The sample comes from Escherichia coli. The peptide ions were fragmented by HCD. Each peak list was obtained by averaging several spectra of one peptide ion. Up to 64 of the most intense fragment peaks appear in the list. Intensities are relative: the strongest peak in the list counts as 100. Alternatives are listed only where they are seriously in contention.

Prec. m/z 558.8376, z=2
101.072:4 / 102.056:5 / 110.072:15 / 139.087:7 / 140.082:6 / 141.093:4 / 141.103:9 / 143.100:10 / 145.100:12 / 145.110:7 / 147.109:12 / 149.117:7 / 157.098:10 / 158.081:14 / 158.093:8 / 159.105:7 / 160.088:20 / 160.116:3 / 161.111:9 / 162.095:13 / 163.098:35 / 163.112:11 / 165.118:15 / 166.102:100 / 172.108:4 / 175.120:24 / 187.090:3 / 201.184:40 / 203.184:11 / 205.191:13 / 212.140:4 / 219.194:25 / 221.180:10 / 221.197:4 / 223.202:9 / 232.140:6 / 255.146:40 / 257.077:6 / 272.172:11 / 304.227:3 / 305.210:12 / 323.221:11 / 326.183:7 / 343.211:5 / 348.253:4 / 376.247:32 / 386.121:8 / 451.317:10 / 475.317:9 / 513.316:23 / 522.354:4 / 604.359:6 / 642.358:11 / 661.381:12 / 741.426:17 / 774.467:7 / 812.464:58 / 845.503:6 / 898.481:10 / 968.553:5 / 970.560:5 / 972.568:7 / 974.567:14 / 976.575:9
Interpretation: [+304.2054]-AVEGLAPR
Chance of being right: 0.99
Mods: an iTRAQ 8-plex tag on the N-terminus | Elemental formula: C42[13C]7H85N14[15N]O14 | Theoretical neutral mass: 1115.6606 Da | Matched intensity: 28% | From protein: Methionine synthase (metH, P13009) | Residues: 324-331 | Species: Escherichia coli
Fragment matches:
- 102.06: immonium E
- 158.09: y1-NH3
- 175.12: y1
- 255.15: y2-NH3
- 272.17: y2
- 305.21: cleaved tag
- 326.18: y3-NH3
- 343.21: y3
- 348.25: a1
- 376.25: b1
- 475.32: b2
- 513.32: y5
- 604.36: b3
- 642.36: y6
- 661.38: b4
- 741.43: y7
- 774.47: b5
- 845.50: b6